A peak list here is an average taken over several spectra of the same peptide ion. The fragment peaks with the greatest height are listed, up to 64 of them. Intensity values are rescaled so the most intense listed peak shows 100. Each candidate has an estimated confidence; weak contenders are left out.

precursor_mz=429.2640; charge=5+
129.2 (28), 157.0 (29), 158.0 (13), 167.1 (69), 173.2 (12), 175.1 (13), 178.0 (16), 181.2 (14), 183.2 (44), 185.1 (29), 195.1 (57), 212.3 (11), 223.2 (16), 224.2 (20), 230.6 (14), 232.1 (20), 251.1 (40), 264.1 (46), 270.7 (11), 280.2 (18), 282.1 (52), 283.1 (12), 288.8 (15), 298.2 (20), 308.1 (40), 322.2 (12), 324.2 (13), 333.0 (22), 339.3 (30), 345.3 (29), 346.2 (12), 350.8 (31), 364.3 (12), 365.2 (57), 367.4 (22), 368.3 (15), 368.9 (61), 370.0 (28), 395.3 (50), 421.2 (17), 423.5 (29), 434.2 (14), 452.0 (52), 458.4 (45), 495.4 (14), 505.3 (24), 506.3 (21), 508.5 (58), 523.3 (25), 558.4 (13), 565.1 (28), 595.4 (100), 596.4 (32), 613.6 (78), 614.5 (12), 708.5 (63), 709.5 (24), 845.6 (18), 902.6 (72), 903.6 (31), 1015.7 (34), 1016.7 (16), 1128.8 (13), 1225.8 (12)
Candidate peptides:
#1 KLPPSPPSLPLIGHLHLIGR, 99%
Mods: none | Elemental formula: C101H168N28O23 | Backbone bonds with an ion: 13 of 19
Assigned peaks:
- y(3)++, 173.2
- y(1), 175.1
- b(2)-H2O, 224.2
- y(2), 232.1
- y(5)++, 298.2
- b(3)-NH3, 322.2
- b(3), 339.3
- y(3), 345.3
- y(7)++, 423.5
- y(8)++, 452.0
- y(4), 458.4
- a(5), 495.4
- b(5)-H2O, 505.3
- b(5), 523.3
- y(10)++, 565.1
- y(5), 595.4
- y(5) isotope, 596.4
- y(11)++, 613.6
- y(6), 708.5
- y(6) isotope, 709.5
- y(7), 845.6
- y(8) or y(17)++, 902.6
- y(9), 1015.7
- y(9) isotope, 1016.7
- y(10), 1128.8
- y(11), 1225.8

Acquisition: The specimen is from Zea mays. Method used for fragmentation: HCD. The fragment scans are low resolution (about ±0.5 m/z).